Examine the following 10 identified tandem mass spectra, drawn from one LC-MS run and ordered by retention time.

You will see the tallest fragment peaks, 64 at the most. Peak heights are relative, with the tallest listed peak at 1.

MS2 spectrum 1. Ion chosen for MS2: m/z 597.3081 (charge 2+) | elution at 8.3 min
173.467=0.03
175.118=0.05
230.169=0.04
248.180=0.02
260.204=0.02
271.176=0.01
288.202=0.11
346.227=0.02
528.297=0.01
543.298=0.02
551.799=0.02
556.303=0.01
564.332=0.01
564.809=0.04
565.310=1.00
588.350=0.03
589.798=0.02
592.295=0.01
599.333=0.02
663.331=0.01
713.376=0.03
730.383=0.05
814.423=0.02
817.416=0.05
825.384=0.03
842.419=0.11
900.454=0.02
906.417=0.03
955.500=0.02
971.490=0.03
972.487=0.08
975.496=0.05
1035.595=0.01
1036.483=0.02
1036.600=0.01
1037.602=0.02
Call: (+229.16)-M(+15.99)SGAANEIR
Estimated probability: 99%
Error: -4.7 ppm
From protein: 1-acyl-sn-glycerol-3-phosphate acyltransferase (CTHT_0070190, G0SHJ0)
Measured neutral mass: 1192.602 Da
Peak annotations: {"175.12": "y1", "230.17": "intact tag", "271.18": "y2-NH3", "288.20": "y2", "528.30": "b4-CH4SO", "565.31": "p-CH4SO 2+", "592.30": "b4", "599.33": "b5-CH4SO", "663.33": "b5", "713.38": "b6-CH4SO", "730.38": "y7", "817.42": "y8", "842.42": "b7-CH4SO", "906.42": "b7", "955.50": "b8-CH4SO"}

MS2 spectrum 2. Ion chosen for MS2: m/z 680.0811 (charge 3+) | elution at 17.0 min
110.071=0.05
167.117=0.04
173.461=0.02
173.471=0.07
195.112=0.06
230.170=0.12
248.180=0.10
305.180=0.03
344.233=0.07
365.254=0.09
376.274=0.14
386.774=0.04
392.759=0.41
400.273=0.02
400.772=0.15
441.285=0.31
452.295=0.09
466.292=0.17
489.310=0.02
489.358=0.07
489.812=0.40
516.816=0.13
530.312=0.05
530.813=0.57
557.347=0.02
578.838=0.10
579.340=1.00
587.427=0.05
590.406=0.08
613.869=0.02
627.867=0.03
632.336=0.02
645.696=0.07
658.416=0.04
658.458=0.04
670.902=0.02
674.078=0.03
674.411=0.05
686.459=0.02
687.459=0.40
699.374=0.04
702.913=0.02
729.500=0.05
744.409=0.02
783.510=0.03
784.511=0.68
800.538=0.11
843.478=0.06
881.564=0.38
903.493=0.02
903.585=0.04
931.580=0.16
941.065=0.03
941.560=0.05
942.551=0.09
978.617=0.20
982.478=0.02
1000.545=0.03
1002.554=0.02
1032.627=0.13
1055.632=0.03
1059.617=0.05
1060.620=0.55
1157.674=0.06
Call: (+229.16)-K(+229.16)AAAMEPPPPTLK(+229.16)
Estimated probability: 99%
Error: -2.5 ppm
From protein: Vacuolar protein sorting-associated protein 1 (CTHT_0061810, G0SFF0)
Measured neutral mass: 2037.221 Da
Peak annotations: {"167.12": "PP-CO internal", "195.11": "PP internal", "230.17": "intact tag", "344.23": "y4 2+", "365.25": "b3 2+", "376.27": "y1", "392.76": "y5 2+", "400.77": "b4 2+", "441.29": "y6 2+", "466.29": "b5 2+", "489.36": "y2", "489.81": "y7 2+", "530.81": "b6 2+", "579.34": "b7 2+", "587.43": "b1", "590.41": "y3", "627.87": "b8 2+", "658.46": "b2", "674.08": "p-H2O 3+", "674.41": "p-NH3 3+", "687.46": "y4", "729.50": "b3", "783.51": "b4-NH3", "784.51": "y5", "800.54": "b4", "881.56": "y6", "903.59": "a5", "931.58": "b5", "978.62": "y7", "1032.63": "a6", "1060.62": "b6", "1157.67": "b7"}

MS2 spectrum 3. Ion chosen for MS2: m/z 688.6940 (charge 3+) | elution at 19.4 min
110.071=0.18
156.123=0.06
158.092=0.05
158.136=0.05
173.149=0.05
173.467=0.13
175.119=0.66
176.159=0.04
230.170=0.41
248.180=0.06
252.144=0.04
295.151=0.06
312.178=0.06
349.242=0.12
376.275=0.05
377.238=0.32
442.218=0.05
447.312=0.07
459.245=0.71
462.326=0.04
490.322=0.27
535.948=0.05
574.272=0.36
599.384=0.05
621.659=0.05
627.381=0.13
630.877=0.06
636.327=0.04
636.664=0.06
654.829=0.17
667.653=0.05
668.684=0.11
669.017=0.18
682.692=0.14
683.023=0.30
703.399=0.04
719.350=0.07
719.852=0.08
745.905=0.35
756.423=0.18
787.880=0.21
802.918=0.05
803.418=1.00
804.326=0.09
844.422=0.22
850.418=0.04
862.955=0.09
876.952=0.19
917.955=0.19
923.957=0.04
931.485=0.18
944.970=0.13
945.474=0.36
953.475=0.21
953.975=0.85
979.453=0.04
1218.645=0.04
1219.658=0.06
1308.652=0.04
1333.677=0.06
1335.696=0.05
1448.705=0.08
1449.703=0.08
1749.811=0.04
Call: (+229.16)-FLHEFK(+229.16)DDDFHR
Estimated probability: 99%
Error: -1.4 ppm
From protein: PH domain-containing protein (CTHT_0043960, G0S8Z2)
Measured neutral mass: 2063.060 Da
Peak annotations: {"110.07": "H immonium", "158.09": "y1-NH3", "175.12": "y1", "230.17": "intact tag", "295.15": "y2-NH3", "312.18": "y2", "349.24": "a1", "377.24": "b1", "442.22": "y3-NH3", "459.25": "y3", "462.33": "a2", "490.32": "b2", "574.27": "y4", "599.38": "a3", "627.38": "b3", "630.88": "b6 2+", "654.83": "y8 2+", "682.69": "p-H2O 3+", "683.02": "p-NH3 3+", "719.35": "y9 2+", "719.85": "y9 2+ M+1", "745.91": "b8 2+", "756.42": "b4", "787.88": "y10 2+", "803.42": "b9 2+", "804.33": "y6", "844.42": "y11 2+", "876.95": "b10 2+", "945.47": "b11 2+", "1308.65": "y8"}

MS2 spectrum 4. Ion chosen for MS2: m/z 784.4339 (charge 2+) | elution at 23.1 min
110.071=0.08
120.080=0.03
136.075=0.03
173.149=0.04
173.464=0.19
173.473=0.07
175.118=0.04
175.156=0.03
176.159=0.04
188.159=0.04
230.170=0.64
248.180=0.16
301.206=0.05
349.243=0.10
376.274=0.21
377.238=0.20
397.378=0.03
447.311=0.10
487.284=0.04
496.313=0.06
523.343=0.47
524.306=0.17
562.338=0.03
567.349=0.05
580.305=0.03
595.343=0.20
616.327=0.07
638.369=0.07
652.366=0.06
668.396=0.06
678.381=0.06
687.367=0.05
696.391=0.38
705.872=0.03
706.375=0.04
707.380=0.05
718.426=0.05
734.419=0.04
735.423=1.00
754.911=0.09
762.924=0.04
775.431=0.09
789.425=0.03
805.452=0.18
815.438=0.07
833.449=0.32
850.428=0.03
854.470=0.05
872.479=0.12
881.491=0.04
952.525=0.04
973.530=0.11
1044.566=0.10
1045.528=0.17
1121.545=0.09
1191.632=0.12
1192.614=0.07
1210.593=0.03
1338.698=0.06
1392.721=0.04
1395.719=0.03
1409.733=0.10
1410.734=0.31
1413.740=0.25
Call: (+229.16)-FFATHPDFK(+229.16)
Estimated probability: 99%
Error: -4.3 ppm
From protein: Phosphoglucomutase (CTHT_0010310, G0S0K2)
Measured neutral mass: 1566.853 Da
Peak annotations: {"110.07": "H immonium", "120.08": "F immonium", "230.17": "intact tag", "349.24": "a1", "376.27": "y1", "377.24": "b1", "496.31": "a2", "523.34": "y2", "524.31": "b2", "567.35": "a3", "595.34": "b3", "638.37": "y3", "668.40": "a4", "678.38": "b4-H2O", "696.39": "b4", "735.42": "y4", "775.43": "p-H2O 2+", "805.45": "a5", "815.44": "b5-H2O", "833.45": "b5", "854.47": "y5-H2O", "872.48": "y5", "973.53": "y6", "1044.57": "y7", "1045.53": "b7", "1191.63": "y8"}

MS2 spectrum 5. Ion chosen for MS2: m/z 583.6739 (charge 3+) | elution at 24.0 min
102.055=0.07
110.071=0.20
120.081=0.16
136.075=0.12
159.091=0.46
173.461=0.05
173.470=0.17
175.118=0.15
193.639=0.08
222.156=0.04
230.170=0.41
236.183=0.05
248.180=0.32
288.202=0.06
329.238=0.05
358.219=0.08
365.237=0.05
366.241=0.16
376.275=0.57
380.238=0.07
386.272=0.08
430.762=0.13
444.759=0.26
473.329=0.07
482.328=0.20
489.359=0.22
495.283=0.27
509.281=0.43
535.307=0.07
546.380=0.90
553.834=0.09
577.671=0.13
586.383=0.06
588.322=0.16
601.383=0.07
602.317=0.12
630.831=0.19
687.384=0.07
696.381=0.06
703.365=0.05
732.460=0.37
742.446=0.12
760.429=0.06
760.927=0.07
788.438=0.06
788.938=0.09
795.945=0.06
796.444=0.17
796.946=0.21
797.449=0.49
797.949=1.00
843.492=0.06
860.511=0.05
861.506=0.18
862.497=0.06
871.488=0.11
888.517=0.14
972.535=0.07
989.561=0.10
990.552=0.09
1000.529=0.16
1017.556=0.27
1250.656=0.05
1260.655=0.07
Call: (+229.16)-RIPYEEWGLK(+229.16)
Estimated probability: 99%
Error: -1.6 ppm
From protein: Mitochondrial K+-H+ exchange-related-domain-containing protein (CTHT_0039170, G0S3X0)
Measured neutral mass: 1748.000 Da
Peak annotations: {"102.06": "E immonium", "136.08": "Y immonium", "159.09": "W immonium", "193.64": "b1 2+", "230.17": "intact tag", "358.22": "y4-NH3 2+", "376.28": "y1", "380.24": "b4 2+", "386.27": "b1", "444.76": "b5 2+", "482.33": "b2-NH3", "489.36": "y2", "509.28": "b6 2+", "546.38": "y3", "577.67": "p-H2O 3+", "602.32": "b7 2+", "630.83": "b8 2+", "732.46": "y4", "742.45": "b4-NH3", "843.49": "y5-H2O", "861.51": "y5", "871.49": "b5-NH3", "888.52": "b5", "972.54": "y6-H2O", "989.56": "a6", "990.55": "y6", "1000.53": "b6-NH3", "1017.56": "b6", "1250.66": "y8", "1260.66": "b8"}

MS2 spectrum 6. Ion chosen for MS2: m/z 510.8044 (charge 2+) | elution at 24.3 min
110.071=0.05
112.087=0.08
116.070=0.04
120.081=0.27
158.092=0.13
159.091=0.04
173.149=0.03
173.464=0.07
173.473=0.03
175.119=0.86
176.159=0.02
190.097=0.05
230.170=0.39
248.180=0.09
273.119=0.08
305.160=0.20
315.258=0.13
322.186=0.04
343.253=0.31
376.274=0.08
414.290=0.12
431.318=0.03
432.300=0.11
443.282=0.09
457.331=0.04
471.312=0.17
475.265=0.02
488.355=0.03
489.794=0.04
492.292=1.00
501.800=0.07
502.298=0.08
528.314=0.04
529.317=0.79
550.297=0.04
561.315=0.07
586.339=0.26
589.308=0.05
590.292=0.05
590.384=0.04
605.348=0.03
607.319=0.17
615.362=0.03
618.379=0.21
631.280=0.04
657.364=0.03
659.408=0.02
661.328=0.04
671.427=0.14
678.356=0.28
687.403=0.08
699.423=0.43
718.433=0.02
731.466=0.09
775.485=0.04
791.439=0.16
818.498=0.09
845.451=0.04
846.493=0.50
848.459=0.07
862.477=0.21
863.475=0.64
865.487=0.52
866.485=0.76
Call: (+229.16)-LADGLFR
Estimated probability: 99%
Error: -2.4 ppm
From protein: Isocitrate dehydrogenase [NAD] subunit 1, mitochondrial (CTHT_0055800, G0SC38)
Measured neutral mass: 1019.594 Da
Peak annotations: {"112.09": "R-NH3 immonium", "120.08": "F immonium", "158.09": "y1-NH3", "175.12": "y1", "230.17": "intact tag", "305.16": "y2-NH3", "315.26": "a1", "322.19": "y2", "343.25": "b1", "414.29": "b2", "475.27": "y4-NH3", "492.29": "y4", "501.80": "p-H2O 2+", "502.30": "p-H2O 2+ M+1", "529.32": "b3", "586.34": "b4", "589.31": "y5-H2O", "590.29": "y5-NH3", "607.32": "y5", "661.33": "y6-NH3", "671.43": "a5", "678.36": "y6", "699.42": "b5", "818.50": "a6", "846.49": "b6"}

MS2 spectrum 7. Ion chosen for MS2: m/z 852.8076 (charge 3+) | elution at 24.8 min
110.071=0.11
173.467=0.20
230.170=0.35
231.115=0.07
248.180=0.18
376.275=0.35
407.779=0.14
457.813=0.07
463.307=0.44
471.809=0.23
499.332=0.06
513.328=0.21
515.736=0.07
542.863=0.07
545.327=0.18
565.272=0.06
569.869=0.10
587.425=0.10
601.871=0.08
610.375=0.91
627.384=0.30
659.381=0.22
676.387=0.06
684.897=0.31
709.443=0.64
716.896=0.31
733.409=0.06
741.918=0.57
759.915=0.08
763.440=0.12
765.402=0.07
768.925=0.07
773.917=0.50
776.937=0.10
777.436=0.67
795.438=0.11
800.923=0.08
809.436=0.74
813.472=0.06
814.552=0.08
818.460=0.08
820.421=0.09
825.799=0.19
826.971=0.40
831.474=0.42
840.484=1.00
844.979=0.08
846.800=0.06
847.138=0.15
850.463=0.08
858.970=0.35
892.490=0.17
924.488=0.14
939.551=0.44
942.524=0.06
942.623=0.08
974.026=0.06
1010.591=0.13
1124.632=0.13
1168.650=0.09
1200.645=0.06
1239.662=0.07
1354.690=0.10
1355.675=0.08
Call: (+229.16)-K(+229.16)VQQM(+15.99)IDDNAVMVFSK(+229.16)
Estimated probability: 99%
Error: -2.0 ppm
From protein: Glutaredoxin domain-containing protein (CTHT_0068860, G0SH63)
Measured neutral mass: 2555.401 Da
Peak annotations: {"230.17": "intact tag", "231.12": "VM internal", "376.28": "y1", "407.78": "b3 2+", "463.31": "y2", "471.81": "b4 2+", "545.33": "b5 2+", "587.43": "b1", "601.87": "b6 2+", "610.38": "y3", "659.38": "b7 2+", "709.44": "y4", "716.90": "b8 2+", "765.40": "b9-NH3 2+", "773.92": "b9 2+", "800.92": "b10-NH3 2+", "809.44": "b10 2+", "814.55": "b3", "831.47": "p-CH4SO 3+", "840.48": "y5", "846.80": "p-H2O 3+", "847.14": "p-NH3 3+", "850.46": "b11-NH3 2+", "858.97": "b11 2+", "924.49": "b12 2+", "939.55": "y6", "974.03": "b13 2+", "1010.59": "y7", "1124.63": "y8", "1239.66": "y9", "1354.69": "y10"}

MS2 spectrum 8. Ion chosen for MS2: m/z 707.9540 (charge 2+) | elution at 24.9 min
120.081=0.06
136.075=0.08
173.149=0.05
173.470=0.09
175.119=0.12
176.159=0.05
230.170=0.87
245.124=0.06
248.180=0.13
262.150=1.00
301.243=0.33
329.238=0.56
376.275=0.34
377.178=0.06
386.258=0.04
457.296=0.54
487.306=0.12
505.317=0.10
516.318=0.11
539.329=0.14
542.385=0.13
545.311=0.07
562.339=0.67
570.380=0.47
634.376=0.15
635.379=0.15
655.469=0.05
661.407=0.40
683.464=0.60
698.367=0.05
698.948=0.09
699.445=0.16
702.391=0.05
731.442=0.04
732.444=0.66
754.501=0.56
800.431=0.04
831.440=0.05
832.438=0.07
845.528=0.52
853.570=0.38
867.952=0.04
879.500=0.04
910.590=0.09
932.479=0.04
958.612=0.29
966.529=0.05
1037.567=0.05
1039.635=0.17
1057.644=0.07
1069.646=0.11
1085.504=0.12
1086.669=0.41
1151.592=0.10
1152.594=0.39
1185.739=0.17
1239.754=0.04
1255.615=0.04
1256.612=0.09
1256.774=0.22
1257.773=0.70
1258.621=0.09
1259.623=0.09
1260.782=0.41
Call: (+229.16)-VQLLAVGEK(+229.16)
Estimated probability: 99%
Error: -1.9 ppm
From protein: Putative translation initiation factor (CTHT_0066060, G0SGE7)
Measured neutral mass: 1413.893 Da
Peak annotations: {"230.17": "intact tag", "301.24": "a1", "329.24": "b1", "376.28": "y1", "457.30": "b2", "487.31": "y2-H2O", "505.32": "y2", "542.39": "a3", "545.31": "y3-NH3", "562.34": "y3", "570.38": "b3", "655.47": "a4", "661.41": "y4", "683.46": "b4", "698.95": "p-H2O 2+", "699.45": "p-NH3 2+", "732.44": "y5", "754.50": "b5", "845.53": "y6", "853.57": "b6", "910.59": "b7", "958.61": "y7", "1039.64": "b8", "1069.65": "y8-NH3", "1086.67": "y8"}

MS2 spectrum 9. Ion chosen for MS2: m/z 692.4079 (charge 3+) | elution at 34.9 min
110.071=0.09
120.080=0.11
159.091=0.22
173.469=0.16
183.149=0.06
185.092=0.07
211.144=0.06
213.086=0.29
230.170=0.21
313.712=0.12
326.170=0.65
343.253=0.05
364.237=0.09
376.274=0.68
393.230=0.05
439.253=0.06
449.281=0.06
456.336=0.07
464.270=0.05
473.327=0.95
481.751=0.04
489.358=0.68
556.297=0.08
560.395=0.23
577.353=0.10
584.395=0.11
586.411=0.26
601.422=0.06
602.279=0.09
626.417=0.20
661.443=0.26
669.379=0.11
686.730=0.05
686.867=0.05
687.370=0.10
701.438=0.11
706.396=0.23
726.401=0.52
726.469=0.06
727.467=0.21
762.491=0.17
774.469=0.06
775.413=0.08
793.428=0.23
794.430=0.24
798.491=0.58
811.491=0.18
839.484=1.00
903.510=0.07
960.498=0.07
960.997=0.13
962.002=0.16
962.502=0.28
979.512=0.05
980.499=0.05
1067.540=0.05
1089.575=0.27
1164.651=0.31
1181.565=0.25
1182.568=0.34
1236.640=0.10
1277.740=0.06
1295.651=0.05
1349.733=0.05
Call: (+229.16)-YYLGLPLDLPDLPK(+229.16)
Estimated probability: 99%
Error: -4.9 ppm
From protein: Terpene cyclase/mutase family member (CTHT_0027770, G0S783)
Measured neutral mass: 2074.202 Da
Peak annotations: {"230.17": "intact tag", "326.17": "PLD internal", "376.27": "y1", "393.23": "b1", "439.25": "LPLD internal", "473.33": "y2", "556.30": "b2", "586.41": "y3", "669.38": "b3", "686.73": "p-NH3 3+", "701.44": "y4", "726.40": "b4", "798.49": "y5", "811.49": "a5", "839.48": "b5", "1164.65": "b8", "1277.74": "b9"}

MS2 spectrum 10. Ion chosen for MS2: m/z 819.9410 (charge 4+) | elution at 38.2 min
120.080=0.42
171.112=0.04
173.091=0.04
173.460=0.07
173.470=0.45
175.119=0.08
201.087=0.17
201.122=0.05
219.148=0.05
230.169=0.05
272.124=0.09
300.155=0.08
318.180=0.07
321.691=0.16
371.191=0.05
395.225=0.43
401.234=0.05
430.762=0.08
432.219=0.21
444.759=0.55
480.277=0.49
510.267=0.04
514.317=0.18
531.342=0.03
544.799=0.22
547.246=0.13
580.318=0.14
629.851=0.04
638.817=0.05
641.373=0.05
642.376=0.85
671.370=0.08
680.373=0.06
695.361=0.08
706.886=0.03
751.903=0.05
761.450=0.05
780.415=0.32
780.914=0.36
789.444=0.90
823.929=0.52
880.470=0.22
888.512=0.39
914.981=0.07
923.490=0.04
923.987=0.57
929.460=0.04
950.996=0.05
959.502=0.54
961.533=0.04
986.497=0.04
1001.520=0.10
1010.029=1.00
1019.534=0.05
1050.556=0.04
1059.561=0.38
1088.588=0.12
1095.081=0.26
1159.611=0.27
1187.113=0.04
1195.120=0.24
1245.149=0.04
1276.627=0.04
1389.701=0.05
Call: (+229.16)-GGGLQFVAEAVTASLSGLLQEK(+229.16)DDQER
Estimated probability: 99%
Error: -1.7 ppm
From protein: Protein kinase domain-containing protein (CTHT_0042880, G0SAN2)
Measured neutral mass: 3275.735 Da
Peak annotations: {"120.08": "F immonium", "171.11": "GL internal", "173.09": "TA internal", "175.12": "y1", "201.09": "AE internal", "201.12": "VT internal", "230.17": "intact tag", "272.12": "AEA internal", "300.16": "VAE internal", "318.18": "FVA internal", "371.19": "LQE internal", "401.23": "b3", "432.22": "y3", "510.27": "y6 2+", "514.32": "b4", "547.25": "y4", "638.82": "y8 2+", "642.38": "b5", "695.36": "y9 2+", "751.90": "y10 2+", "761.45": "a6", "780.42": "y11 2+", "780.91": "y11 2+ M+1", "789.44": "b6", "823.93": "y12 2+", "880.47": "y13 2+", "888.51": "b7", "914.98": "y14-H2O 2+", "923.99": "y14 2+", "951.00": "y15-NH3 2+", "959.50": "y15 2+", "1001.52": "y6-H2O", "1010.03": "y16 2+", "1019.53": "y6", "1050.56": "y17-H2O 2+", "1059.56": "y17 2+", "1088.59": "b9", "1095.08": "y18 2+", "1195.12": "y20 2+", "1276.63": "y8", "1389.70": "y9"}

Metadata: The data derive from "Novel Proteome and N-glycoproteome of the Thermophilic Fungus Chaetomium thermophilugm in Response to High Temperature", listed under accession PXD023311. The sample originates from Thermochaetoides thermophila. Sample conditions: strain: CGMCC 3.17990; material: mycelium; medium: CCM medium; time: 3 days growth; temperature: 30, 50 and 55 °C mixed in one TMT set; fraction: 16. The proteins were cleaved with trypsin. How were the spectra acquired? On Q Exactive Plus, using HCD.